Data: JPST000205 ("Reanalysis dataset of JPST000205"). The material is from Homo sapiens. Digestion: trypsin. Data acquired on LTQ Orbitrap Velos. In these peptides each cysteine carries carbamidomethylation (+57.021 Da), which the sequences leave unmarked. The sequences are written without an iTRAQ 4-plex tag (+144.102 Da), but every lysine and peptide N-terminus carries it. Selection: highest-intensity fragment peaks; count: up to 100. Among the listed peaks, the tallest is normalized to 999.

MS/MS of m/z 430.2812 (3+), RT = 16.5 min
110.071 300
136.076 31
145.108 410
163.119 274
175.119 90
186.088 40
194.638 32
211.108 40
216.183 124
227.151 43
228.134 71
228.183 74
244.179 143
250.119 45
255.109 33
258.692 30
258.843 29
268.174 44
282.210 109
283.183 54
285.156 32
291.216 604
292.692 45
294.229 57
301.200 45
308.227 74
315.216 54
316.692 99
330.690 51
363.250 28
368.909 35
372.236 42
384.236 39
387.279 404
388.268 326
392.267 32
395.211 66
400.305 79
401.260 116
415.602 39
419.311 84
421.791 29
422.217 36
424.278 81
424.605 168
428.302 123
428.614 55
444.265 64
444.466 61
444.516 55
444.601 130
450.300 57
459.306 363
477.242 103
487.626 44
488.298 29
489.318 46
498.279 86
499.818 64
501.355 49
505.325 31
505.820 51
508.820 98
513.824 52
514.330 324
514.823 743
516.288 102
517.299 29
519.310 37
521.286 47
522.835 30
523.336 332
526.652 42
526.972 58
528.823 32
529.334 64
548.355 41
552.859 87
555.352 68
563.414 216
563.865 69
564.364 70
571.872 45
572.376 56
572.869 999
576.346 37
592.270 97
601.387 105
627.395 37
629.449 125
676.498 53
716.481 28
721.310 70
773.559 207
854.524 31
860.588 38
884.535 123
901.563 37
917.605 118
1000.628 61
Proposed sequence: VQGSPLKK
Assignment confidence: 99%
Mods: only the fixed ones | Theoretical neutral mass: 1287.8240 Da | Precursor error: -1.7 ppm | Share of listed intensity explained: 44% | Bond coverage: 7 of 7 | Protein's organism: Homo sapiens | Order taken from the database: none
Peak assignments: 291.216 -> y1, 563.414 -> y2, 282.210 -> y2(2+), 676.498 -> y3, 387.279 -> y4(2+), 860.588 -> y5, 917.605 -> y6, 459.306 -> y6(2+), 523.336 -> y7(2+), 244.179 -> b1, 372.236 -> b2, 516.288 -> b4, 499.818 -> b7(2+), 421.791 -> y5-18(2+), 450.300 -> y6-18(2+), 514.330 -> y7-18(2+), 514.823 -> y7-17(2+), 498.279 -> b4-18, 216.183 -> a1, 401.260 -> a3, 488.298 -> a4, 424.278 -> prec-18(3+), 424.605 -> prec-17(3+), 186.088 -> internal QG, 145.108 -> whole tag